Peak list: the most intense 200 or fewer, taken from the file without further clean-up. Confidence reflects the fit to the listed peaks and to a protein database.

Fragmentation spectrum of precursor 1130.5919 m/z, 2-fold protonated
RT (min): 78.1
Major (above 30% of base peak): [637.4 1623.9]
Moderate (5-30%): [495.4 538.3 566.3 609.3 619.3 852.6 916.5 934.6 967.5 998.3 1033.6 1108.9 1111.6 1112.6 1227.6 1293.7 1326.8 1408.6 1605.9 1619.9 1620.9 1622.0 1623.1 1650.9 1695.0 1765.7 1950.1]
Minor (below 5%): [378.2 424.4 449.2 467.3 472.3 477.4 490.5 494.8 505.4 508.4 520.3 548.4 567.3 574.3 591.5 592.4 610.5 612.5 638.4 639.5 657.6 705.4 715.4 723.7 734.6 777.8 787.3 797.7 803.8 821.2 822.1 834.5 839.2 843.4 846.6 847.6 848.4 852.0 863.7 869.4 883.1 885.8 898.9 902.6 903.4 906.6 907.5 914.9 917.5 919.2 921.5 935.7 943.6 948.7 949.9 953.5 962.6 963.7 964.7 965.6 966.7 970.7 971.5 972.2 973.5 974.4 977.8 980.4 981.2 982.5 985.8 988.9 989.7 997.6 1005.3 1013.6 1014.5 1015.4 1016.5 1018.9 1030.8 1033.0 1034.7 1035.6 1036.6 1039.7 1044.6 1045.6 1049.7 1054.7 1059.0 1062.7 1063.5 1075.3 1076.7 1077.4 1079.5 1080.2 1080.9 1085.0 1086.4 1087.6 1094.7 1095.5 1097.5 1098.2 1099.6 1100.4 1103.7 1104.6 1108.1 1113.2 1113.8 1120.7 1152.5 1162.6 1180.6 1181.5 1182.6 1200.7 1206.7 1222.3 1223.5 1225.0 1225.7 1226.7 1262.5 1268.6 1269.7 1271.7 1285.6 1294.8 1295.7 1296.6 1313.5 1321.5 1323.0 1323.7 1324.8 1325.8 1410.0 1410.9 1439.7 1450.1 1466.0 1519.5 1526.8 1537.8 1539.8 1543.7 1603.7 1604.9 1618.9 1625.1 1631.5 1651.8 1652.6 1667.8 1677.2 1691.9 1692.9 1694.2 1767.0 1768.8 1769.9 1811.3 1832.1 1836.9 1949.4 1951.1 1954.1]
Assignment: VAEEHAPSIVFIDEIDAIGTK[+6.0201]
P(correct): 99%
Modified residues: a heavy SILAC label on K21; Molecular formula: C95[13C]6H160N24O34; Calculated mass: 2259.1730 Da; Precursor mass error: -1.7 ppm; Share of listed intensity explained: 55%; Bond coverage: 15 of 20; Protein match: 26S proteasome regulatory subunit 4 (Psmc1, P62192); Species: Mus musculus; Precursor neutral mass: 2259.169 Da
Ions assigned: 495.4 -> y5, 538.3 -> a5, 566.3 -> b5, 567.3 -> b5+i, 592.4 -> y6-H2O, 609.3 -> a6, 619.3 -> b6-H2O, 637.4 -> b6, 638.4 -> b6+i, 834.5 -> y8-H2O, 852.6 -> y8, 907.5 -> y17-H2O^2, 916.5 -> b9-H2O, 917.5 -> b9-H2O+i, 934.6 -> b9, 935.7 -> b9+i, 967.5 -> y9, 981.2 -> y18^2, 1033.6 -> b10, 1034.7 -> b10+i, 1063.5 -> y10-NH3, 1180.6 -> b11, 1181.5 -> b11+i, 1227.6 -> y11, 1293.7 -> b12, 1294.8 -> b12+i, 1326.8 -> y12, 1408.6 -> b13, 1439.7 -> y13, 1526.8 -> y14, 1537.8 -> b14, 1605.9 -> y15-H2O, 1623.9 -> y15, 1625.1 -> y15+i, 1650.9 -> b15, 1651.8 -> b15+i, 1695.0 -> y16, 1765.7 -> b16, 1836.9 -> b17, 1950.1 -> b18, 1951.1 -> b18+i

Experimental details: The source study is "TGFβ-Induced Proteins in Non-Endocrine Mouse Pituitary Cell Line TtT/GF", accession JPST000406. Derived from Mus musculus. The sample: strain: TtT/GF; material: cultured cells; silac mix: vehicle (light) and SB431542 TGFβ receptor I inhibitor (heavy); fraction: fraction 2. The peptides come from proteins digested with trypsin. Acquisition was done on LTQ Orbitrap. Fragment tolerance: 0.5 m/z.